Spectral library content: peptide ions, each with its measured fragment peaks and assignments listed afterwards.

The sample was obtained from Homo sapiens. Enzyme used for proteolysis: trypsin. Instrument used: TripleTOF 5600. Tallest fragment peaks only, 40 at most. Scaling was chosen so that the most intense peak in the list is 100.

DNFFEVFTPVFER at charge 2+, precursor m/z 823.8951
86.097 29
120.079 48 immonium F
136.075 17
185.055 16
202.080 19 a2
213.046 19
227.109 21
230.077 97 b2
267.150 22
277.115 27
332.132 18
377.133 25
377.158 39
431.194 23
442.262 17
461.182 17
479.199 17
496.227 23
618.327 17
647.346 46 y5
647.363 50
647.384 38
704.390 22
748.397 68 y6
838.411 18
895.446 93
895.483 98
994.504 19
994.533 85 y8
994.565 27
995.550 22
995.589 17
1123.536 37
1123.582 100 y9
1123.617 29
1124.558 25
1270.604 21
1270.647 35 y10
1270.689 52
1418.699 15
ID confidence: very high

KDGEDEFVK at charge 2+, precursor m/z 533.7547
84.081 54 immonium K-NH3
120.082 11 immonium F
129.101 27 y1-H2O
129.109 9
147.112 17 y1
227.110 7
244.128 10 b2
246.179 17 y2
302.100 13
392.143 11 internal-DEF
393.252 17 y3
417.125 9 internal-DGED
431.139 8 internal-GEDE
474.872 10
522.278 10
522.303 14
524.753 15 p-H2O^2+
525.244 46 p-NH3^2+
545.221 15 b5
546.174 11
578.200 9
637.305 7
637.332 12 y5
648.219 8
656.260 17 b6-H2O
674.256 18 b6
674.277 19
675.216 7
693.243 14
804.305 14 b7-NH3
821.306 14
821.349 35
823.379 31 y7
823.408 29
920.387 18 b8
920.418 24
938.382 46
938.415 100 y8
938.455 26
939.445 7
ID confidence: very high

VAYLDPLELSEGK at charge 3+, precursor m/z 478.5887
86.097 29 immonium L/I
102.053 11
120.080 8
129.105 7
136.076 18 immonium Y
171.113 9 b2
186.122 7 y2-H2O
204.128 18
235.106 12 internal-AY
249.160 8
312.154 10
315.169 11 y3-H2O
333.177 19 y3
340.185 10 internal-PLE
392.172 14
403.190 10 y4-NH3
403.225 8
420.197 22
420.218 26
431.197 10
436.744 10 y8^2+
447.248 9
493.773 8
516.268 15 y5-NH3
533.292 73 y5
544.262 10
544.293 16
562.259 8
562.294 32 b5
644.316 17 y6-H2O
644.344 10
659.333 38 b6
659.367 9
662.333 100 y6
662.366 20
772.427 19 b7
775.424 11 y7
872.463 17 y8
901.481 19 b8
987.506 17 y9
ID confidence: very high